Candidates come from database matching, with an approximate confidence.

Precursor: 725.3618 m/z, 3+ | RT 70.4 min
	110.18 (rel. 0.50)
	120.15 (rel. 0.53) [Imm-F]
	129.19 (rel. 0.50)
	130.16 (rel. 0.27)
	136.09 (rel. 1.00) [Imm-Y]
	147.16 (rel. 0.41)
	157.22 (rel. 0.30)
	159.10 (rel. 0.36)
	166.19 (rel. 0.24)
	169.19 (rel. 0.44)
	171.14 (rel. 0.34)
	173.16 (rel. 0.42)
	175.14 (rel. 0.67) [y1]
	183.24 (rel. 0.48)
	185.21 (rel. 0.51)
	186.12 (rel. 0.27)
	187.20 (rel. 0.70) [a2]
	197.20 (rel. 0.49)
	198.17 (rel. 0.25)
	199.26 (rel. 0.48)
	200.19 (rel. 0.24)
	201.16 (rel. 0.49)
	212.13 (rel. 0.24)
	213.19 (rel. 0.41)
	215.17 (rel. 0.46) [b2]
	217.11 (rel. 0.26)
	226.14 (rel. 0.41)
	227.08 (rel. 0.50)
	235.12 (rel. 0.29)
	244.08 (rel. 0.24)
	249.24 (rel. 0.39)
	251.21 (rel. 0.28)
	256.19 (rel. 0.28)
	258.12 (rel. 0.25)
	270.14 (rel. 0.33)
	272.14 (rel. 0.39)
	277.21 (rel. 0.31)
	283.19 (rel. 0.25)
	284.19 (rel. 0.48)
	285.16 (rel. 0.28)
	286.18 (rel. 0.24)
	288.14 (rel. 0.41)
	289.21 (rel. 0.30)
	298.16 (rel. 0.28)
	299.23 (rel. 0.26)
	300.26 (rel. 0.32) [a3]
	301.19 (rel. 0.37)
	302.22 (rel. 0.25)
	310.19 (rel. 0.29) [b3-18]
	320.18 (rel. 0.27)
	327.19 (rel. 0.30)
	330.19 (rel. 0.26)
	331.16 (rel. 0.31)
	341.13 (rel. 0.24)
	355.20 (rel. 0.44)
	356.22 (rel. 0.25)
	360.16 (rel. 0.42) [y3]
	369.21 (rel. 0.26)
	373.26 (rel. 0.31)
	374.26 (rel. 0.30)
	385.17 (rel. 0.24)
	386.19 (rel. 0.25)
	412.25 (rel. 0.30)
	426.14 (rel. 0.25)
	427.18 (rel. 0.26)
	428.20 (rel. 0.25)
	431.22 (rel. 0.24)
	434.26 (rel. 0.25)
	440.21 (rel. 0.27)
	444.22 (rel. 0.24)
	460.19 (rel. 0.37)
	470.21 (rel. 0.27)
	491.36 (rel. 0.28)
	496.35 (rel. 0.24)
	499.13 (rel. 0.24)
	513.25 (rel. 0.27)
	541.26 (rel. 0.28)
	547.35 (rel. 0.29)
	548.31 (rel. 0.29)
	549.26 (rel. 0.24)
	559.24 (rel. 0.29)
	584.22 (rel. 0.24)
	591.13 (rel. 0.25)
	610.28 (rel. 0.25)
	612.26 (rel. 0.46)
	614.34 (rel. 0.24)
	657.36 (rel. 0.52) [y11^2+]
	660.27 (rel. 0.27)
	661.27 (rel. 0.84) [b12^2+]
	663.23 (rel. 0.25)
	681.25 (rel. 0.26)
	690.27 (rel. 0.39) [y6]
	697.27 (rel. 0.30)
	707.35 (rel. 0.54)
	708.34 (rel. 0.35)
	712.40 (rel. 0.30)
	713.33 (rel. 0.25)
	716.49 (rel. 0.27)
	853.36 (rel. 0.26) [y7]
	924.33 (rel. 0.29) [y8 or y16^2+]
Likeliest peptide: ITLSFIGEPEYAYSQDGKR (0.90)
Modifications: none
Chemical formula: C98H148N24O32
Theoretical neutral mass: 2173.0691 Da
Intensity explained: 20%
Precursor neutral mass: 2173.064 Da
Residues the ladder does not order: I1-T2, L3-E8, P9-A12, S14-D16, G17-K18

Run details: Biological source: Salmonella phage SPN3US. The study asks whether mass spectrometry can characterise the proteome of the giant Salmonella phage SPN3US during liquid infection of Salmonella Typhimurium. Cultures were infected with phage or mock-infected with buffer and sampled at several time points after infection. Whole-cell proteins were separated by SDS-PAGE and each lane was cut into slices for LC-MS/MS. Sample details: material: cells; medium: M9CA medium with glucose. Cleaved with trypsin. Instrument | Orbitrap Fusion Lumos. Expect fragment mass errors of up to 0.5 m/z.